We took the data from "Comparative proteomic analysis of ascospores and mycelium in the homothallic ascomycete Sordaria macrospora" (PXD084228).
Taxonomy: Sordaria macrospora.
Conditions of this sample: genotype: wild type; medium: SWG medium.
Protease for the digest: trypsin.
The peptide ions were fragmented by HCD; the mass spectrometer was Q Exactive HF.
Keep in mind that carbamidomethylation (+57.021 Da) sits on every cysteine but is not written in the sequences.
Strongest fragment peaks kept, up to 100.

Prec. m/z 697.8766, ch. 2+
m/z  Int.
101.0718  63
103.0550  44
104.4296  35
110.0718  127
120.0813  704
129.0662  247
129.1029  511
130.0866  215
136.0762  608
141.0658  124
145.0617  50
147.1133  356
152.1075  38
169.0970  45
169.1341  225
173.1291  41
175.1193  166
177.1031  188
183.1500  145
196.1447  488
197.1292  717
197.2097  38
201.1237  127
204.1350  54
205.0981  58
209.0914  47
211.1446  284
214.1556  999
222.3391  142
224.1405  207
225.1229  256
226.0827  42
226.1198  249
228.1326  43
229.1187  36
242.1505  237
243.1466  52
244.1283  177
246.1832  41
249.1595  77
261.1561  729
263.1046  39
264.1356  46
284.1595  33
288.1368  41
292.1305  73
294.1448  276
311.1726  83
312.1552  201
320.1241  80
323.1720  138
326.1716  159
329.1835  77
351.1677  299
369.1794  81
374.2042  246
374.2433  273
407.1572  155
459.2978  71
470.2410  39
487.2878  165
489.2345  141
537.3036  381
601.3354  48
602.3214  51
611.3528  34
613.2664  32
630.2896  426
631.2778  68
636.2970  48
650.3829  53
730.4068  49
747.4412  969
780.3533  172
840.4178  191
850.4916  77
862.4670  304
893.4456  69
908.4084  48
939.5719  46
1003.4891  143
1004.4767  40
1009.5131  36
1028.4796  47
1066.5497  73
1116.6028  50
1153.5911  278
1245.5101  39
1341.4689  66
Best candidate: QLSGFDPLYINK [secure, 99%]
Modifications: none | Chemical formula: C65H99N15O19 | Calculated mass: 1393.7242 Da | Intensity explained: 67% | Protein: UDP-N-acetylglucosamine diphosphorylase (SMACR_12608, A0A8S9A7S6) | Residues: 46-57 | Precursor neutral mass: 1393.739 Da
Annotated peaks: {"101.0718": "a1", "120.0813": "immonium F", "129.1029": "y1-H2O", "130.0866": "y1-NH3", "136.0762": "immonium Y", "145.0617": "SG internal", "147.1133": "y1", "173.1291": "LS-CO internal", "177.1031": "GF-CO internal", "183.1500": "PL-CO internal", "201.1237": "LS internal", "205.0981": "GF internal", "211.1446": "PL internal", "214.1556": "a2", "224.1405": "b2-H2O", "225.1229": "b2-NH3", "228.1326": "IN internal", "242.1505": "b2", "243.1466": "y2-H2O", "244.1283": "y2-NH3", "261.1561": "y2", "263.1046": "FD internal", "292.1305": "SGF internal", "311.1726": "b3-H2O", "312.1552": "b3-NH3", "320.1241": "GFD internal", "326.1716": "DPL internal", "329.1835": "b3", "369.1794": "b4-NH3", "374.2433": "y3", "407.1572": "SGFD internal", "489.2345": "DPLY internal", "537.3036": "y4", "601.3354": "PLYIN internal", "630.2896": "b6-H2O", "631.2778": "b6-NH3", "650.3829": "y5", "730.4068": "y6-NH3", "747.4412": "y6", "840.4178": "b8-H2O", "862.4670": "y7", "1003.4891": "b9-H2O", "1004.4767": "b9-NH3", "1066.5497": "y9", "1153.5911": "y10"}